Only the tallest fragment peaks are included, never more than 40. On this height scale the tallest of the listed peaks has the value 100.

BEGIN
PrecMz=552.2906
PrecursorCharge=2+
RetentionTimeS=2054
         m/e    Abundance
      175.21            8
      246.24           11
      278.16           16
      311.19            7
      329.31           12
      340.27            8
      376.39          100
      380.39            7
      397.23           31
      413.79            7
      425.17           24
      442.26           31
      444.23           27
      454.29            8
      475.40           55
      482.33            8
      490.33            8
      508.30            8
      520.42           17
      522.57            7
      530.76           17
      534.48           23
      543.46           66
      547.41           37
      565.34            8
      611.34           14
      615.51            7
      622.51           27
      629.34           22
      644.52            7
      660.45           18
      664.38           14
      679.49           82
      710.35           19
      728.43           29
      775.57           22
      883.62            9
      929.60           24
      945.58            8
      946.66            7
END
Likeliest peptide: GYGFGM[+15.9949]VK[+229.1629]
Assignment confidence: 99%
Formula: C48[13C]4H79N10[15N]O13S | Intensity explained: 61% | Cleavages seen: 6 of 7 | Organism: Mus musculus | Observed mass: 1102.567 Da | Residues whose order the peaks leave open: G1-Y2
Fragment assignments: [(376.39, "y1"), (679.49, "y4"), (543.46, "parent-H2O++"), (475.40, "y2"), (442.26, "y6++"), (728.43, "b7"), (622.51, "y3"), (425.17, "b4"), (629.34, "b6"), (710.35, "b7-H2O"), (278.16, "b3"), (611.34, "b6-H2O"), (883.62, "y6"), (454.29, "a5"), (340.27, "y4++"), (482.33, "b5"), (413.79, "y5++")]

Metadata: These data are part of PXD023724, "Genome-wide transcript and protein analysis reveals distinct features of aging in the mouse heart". Sample species: Mus musculus. Experimental condition: strain: Diversity Outbred; material: heart; mixed in run: 10 mice of ages 6, 12 and 18 months, both sexes. Proteolysis was carried out with trypsin. The instrument in this experiment was Orbitrap Fusion; ions were fragmented by CID. MS2 resolution: low (0.5 m/z tolerance).